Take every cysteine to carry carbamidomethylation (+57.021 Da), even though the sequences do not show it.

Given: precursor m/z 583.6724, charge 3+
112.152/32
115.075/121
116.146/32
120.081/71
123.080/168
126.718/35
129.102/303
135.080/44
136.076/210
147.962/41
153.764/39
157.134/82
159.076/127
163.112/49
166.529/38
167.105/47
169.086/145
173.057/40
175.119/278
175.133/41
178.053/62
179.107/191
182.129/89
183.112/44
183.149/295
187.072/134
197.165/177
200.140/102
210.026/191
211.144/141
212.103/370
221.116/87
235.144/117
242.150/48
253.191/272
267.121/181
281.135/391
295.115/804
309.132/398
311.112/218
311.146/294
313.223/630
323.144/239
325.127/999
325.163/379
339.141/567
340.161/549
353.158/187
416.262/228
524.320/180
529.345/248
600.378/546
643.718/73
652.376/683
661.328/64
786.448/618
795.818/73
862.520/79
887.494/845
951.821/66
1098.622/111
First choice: KAIPNQPLTGEALLQR, high
PTMs: none
Precursor mass error: +0.5 ppm
Cleavages seen: 10 of 15
Source protein: SpoVT-AbrB domain-containing protein (Synpcc7942_2255, Q31KY4)
Protein's organism: Synechococcus elongatus
Order not fixed by the main ion series: K1-A2, P4-N5, P7-L8, G10-E11, L14-Q15
Ion assignments: 175.12 [y1] | 416.26 [y3] | 529.35 [y4] | 600.38 [y5] | 786.45 [y7] | 887.49 [y8] | 200.14 [b2] | 313.22 [b3] | 524.32 [b5] | 652.38 [b6] | 862.52 [b8] | 182.13 [b2-H2O] | 183.11 [b2-NH3] | 340.16 [int PNQ]

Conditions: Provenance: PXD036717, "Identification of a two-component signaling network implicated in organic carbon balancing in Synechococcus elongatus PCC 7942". This one is from Synechococcus elongatus PCC 7942 = FACHB-805. The study looks for two-component signaling proteins in Synechococcus elongatus PCC 7942 that may sense sugar or energy status, using a strain engineered to export sucrose (CscB-SPS). Proximity labeling with APEX2 fused to RpaA, CikB, ManS or NblS mapped the protein interactors of each factor against the parent strain without the fusion. The runs here are combined search outputs for each bait-versus-control comparison. Conditions of this sample: strain: PCC 7942; material: cells; genotype: sucrose export strain (CscB-SPS); extract: streptavidin-enriched biotinylated proteins; comparison: NblS-APEX2 bait versus parent strain without fusion. Proteins were proteolysed with trypsin. Spectra were acquired on Q Exactive. Charge deconvolution was applied to those fragments whose charge was readable.